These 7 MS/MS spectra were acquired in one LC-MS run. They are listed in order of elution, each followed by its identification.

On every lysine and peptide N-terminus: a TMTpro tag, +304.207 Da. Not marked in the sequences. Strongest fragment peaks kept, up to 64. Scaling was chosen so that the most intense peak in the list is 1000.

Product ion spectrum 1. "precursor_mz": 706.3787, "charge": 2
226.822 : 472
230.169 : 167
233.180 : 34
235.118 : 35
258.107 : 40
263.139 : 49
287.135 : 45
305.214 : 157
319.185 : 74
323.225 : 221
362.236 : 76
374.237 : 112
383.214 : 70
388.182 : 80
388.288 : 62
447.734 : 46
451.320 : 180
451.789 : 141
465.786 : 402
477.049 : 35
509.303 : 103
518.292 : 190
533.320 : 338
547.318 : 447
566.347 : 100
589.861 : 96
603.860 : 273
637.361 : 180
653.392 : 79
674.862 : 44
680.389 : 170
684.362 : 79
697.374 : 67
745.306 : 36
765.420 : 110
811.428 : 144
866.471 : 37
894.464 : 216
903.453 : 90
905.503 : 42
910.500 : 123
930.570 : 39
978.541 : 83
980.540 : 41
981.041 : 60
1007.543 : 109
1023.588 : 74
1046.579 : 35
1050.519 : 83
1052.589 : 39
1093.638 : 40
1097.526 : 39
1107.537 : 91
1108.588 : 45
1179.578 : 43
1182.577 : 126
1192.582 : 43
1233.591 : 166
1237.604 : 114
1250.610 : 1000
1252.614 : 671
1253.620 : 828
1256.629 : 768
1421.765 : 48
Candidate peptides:
1. GFQQELTER - 90%
Mods: only the fixed ones
Chemical formula: C55[13C]7H99N15[15N]2O20
Calculated monoisotopic mass: 1410.7428 Da
Precursor error: +0.0 ppm
Cleavages seen: 7 of 8
Order taken from the database: E8-R9
What each peak is:
m/z 518.292: y4+
m/z 903.453: y7+
m/z 1050.519: y8+
m/z 362.236: b1+
m/z 509.303: b2+
m/z 637.361: b3+
m/z 765.420: b4+
m/z 894.464: b5+
m/z 1007.543: b6+
m/z 1108.588: b7+
m/z 287.135: y2-NH3+
m/z 388.182: y3-NH3+
m/z 866.471: a5+
m/z 697.374: prec-H2O++
m/z 305.214: whole tag

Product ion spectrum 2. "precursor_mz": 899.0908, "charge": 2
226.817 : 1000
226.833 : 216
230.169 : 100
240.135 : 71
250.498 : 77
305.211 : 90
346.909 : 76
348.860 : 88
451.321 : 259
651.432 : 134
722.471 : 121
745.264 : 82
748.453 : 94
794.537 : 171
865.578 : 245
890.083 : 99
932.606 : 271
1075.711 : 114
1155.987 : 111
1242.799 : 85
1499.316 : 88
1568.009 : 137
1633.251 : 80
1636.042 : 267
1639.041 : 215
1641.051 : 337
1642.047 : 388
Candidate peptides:
1. GKAPLATVK - 99%
Mods: only the fixed ones
Chemical formula: C64[13C]21H148N14[15N]6O20
Calculated monoisotopic mass: 1796.1705 Da
Precursor error: -1.9 ppm
Cleavages seen: 5 of 8
Order taken from the database: G1-K2, P4-L5, T7-V8
What each peak is:
m/z 451.321: y1+
m/z 651.432: y3+
m/z 722.471: y4+
m/z 932.606: y6+
m/z 794.537: b2+
m/z 865.578: b3+
m/z 1075.711: b5+
m/z 890.083: prec-H2O++

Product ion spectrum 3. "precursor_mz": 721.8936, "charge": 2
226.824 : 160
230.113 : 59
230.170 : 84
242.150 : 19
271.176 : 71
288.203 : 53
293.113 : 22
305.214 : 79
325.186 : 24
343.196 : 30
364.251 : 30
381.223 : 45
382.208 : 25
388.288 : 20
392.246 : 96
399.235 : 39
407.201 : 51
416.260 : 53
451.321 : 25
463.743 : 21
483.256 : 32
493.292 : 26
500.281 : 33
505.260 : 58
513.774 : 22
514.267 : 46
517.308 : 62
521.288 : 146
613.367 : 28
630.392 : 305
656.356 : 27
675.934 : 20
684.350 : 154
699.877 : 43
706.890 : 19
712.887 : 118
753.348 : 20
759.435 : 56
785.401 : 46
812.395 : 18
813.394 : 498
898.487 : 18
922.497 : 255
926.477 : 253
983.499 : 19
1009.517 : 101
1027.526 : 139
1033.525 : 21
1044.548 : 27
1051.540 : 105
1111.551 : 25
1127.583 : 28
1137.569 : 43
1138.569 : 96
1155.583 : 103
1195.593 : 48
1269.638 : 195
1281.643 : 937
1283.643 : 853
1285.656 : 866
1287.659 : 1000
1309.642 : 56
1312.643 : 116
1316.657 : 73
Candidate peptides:
1. SEYELTQLR - 99%
Mods: only the fixed ones
Chemical formula: C57[13C]7H104N14[15N]2O21
Calculated monoisotopic mass: 1441.7737 Da
Precursor error: -0.8 ppm
Cleavages seen: 7 of 8
Order taken from the database: L8-R9
What each peak is:
m/z 288.203: y2+
m/z 416.260: y3+
m/z 517.308: y4+
m/z 630.392: y5+
m/z 759.435: y6+
m/z 922.497: y7+
m/z 1051.540: y8+
m/z 392.246: b1+
m/z 521.288: b2+
m/z 684.350: b3+
m/z 813.394: b4+
m/z 926.477: b5+
m/z 1027.526: b6+
m/z 1155.583: b7+
m/z 271.176: y2-NH3+
m/z 399.235: y3-NH3+
m/z 500.281: y4-NH3+
m/z 613.367: y5-NH3+
m/z 1033.525: y8-H2O+
m/z 1009.517: b6-H2O+
m/z 1137.569: b7-H2O+
m/z 364.251: a1+
m/z 493.292: a2+
m/z 656.356: a3+
m/z 785.401: a4+
m/z 898.487: a5+
m/z 1127.583: a7+
m/z 712.887: prec-H2O++
m/z 325.186: internal-LTQ-H2O
m/z 343.196: internal-LTQ
m/z 305.214: whole tag

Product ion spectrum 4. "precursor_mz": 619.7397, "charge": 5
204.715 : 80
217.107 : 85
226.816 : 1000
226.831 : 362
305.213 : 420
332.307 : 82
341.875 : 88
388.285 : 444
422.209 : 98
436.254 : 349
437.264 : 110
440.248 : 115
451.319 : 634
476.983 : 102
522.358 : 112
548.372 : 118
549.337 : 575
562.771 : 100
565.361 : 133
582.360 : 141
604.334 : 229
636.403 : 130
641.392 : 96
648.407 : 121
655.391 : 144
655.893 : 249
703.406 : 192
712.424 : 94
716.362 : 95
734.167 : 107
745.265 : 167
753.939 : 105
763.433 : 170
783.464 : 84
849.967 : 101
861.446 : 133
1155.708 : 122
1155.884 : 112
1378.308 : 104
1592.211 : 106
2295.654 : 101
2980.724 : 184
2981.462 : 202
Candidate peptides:
1. MLVDNKPFTEAHFNLM[Oxidation]MK - 90%
Mods: oxidation on M16
Chemical formula: C121[13C]21H227N27[15N]6O36S3
Calculated monoisotopic mass: 3093.6635 Da
Precursor error: -0.5 ppm
Cleavages seen: 7 of 17
Order taken from the database: N5-K6, P7-M16
What each peak is:
m/z 451.319: y1+
m/z 582.360: y2+
m/z 436.254: b1+
m/z 549.337: b2+
m/z 648.407: b3+
m/z 763.433: b4+
m/z 655.391: b6++
m/z 305.213: whole tag

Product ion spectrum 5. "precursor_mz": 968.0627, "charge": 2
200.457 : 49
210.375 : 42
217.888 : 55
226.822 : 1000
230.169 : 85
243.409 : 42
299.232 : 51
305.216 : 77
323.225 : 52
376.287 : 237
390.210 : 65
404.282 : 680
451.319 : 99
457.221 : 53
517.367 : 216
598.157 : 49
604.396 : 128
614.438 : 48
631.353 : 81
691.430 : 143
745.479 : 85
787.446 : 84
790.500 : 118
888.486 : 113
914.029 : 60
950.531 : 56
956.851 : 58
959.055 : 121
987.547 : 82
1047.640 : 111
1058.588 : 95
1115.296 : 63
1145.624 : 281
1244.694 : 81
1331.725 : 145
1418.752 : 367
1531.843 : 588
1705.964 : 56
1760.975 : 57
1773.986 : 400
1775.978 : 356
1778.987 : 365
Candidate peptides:
1. VLSSVSAVTGVQLGASR - 99%
Mods: only the fixed ones
Chemical formula: C77[13C]7H148N22[15N]2O27
Calculated monoisotopic mass: 1934.1121 Da
Precursor error: -0.7 ppm
Cleavages seen: 11 of 16
Order taken from the database: G10-V11, Q12-L13, G14-R17
What each peak is:
m/z 390.210: y4+
m/z 631.353: y6+
m/z 787.446: y8+
m/z 888.486: y9+
m/z 987.547: y10+
m/z 1058.588: y11+
m/z 1145.624: y12+
m/z 1244.694: y13+
m/z 1331.725: y14+
m/z 1418.752: y15+
m/z 1531.843: y16+
m/z 404.282: b1+
m/z 517.367: b2+
m/z 604.396: b3+
m/z 691.430: b4+
m/z 790.500: b5+
m/z 1047.640: b8+
m/z 376.287: a1+
m/z 959.055: prec-H2O++
m/z 305.216: whole tag

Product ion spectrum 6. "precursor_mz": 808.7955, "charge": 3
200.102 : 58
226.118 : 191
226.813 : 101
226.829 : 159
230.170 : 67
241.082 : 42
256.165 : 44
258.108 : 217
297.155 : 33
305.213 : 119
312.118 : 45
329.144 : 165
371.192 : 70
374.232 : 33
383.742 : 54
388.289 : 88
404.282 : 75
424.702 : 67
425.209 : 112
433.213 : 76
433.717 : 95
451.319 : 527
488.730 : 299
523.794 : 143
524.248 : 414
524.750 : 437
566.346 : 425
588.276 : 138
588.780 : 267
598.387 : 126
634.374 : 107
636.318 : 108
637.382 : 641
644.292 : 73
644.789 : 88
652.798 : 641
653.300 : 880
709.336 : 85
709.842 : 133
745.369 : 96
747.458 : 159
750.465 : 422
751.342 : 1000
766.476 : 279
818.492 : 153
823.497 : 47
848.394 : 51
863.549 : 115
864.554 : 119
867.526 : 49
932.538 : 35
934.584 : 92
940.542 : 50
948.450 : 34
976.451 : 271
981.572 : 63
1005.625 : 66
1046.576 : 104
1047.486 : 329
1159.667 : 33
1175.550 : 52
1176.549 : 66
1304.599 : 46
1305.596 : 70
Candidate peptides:
1. LDTIANNLANVNTPAFK - 99%
Mods: only the fixed ones
Chemical formula: C96[13C]14H180N24[15N]4O32
Calculated monoisotopic mass: 2423.3670 Da
Precursor error: -0.9 ppm
Cleavages seen: 11 of 16
Order taken from the database: L1-T3, A9-V11, P14-A15
What each peak is:
m/z 451.319: y1+
m/z 598.387: y2+
m/z 766.476: y4+
m/z 383.742: y4++
m/z 867.526: y5+
m/z 981.572: y6+
m/z 634.374: b3+
m/z 747.458: b4+
m/z 818.492: b5+
m/z 932.538: b6+
m/z 1046.576: b7+
m/z 1159.667: b8+
m/z 305.213: whole tag

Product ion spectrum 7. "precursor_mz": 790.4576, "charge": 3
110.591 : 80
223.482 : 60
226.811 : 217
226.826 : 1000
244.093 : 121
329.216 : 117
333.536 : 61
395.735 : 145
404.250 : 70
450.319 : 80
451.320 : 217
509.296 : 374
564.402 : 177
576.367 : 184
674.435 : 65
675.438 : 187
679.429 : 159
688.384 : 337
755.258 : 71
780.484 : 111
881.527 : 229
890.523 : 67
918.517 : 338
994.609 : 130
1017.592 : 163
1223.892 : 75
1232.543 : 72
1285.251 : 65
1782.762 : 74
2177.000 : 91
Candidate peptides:
1. GLTVDQVMNLITTDIK - 99%
Mods: only the fixed ones
Chemical formula: C92[13C]14H183N21[15N]4O32S
Calculated monoisotopic mass: 2368.3533 Da
Precursor error: -1.0 ppm
Cleavages seen: 10 of 15
Order taken from the database: G1-T3, D5-Q6, M8-L10
What each peak is:
m/z 451.320: y1+
m/z 564.402: y2+
m/z 679.429: y3+
m/z 780.484: y4+
m/z 881.527: y5+
m/z 994.609: y6+
m/z 576.367: b3+
m/z 675.438: b4+
m/z 918.517: b6+
m/z 1017.592: b7+
m/z 890.523: a6+

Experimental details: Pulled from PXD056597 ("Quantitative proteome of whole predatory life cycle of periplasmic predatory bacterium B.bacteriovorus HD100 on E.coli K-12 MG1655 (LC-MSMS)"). The analysed material came from Bdellovibrio bacteriovorus HD100. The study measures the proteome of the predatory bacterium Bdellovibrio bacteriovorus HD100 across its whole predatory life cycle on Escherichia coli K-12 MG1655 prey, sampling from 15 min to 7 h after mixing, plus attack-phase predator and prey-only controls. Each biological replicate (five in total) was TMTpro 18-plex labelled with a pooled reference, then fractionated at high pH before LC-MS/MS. Cell pellets boiled in SDS/DTT, SP3 cleanup, trypsin digestion, TMTpro 18-plex labelling with pooled reference, high-pH reversed-phase prefractionation into 9 pools, nano-LC C18 DDA on Orbitrap with HCD. Sample conditions: strain: HD100 and K-12 MG1655; material: cell pellet; genotype: wild type; medium: Ca/HEPES buffer. Protease: trypsin. The instrument used was Orbitrap Fusion Lumos.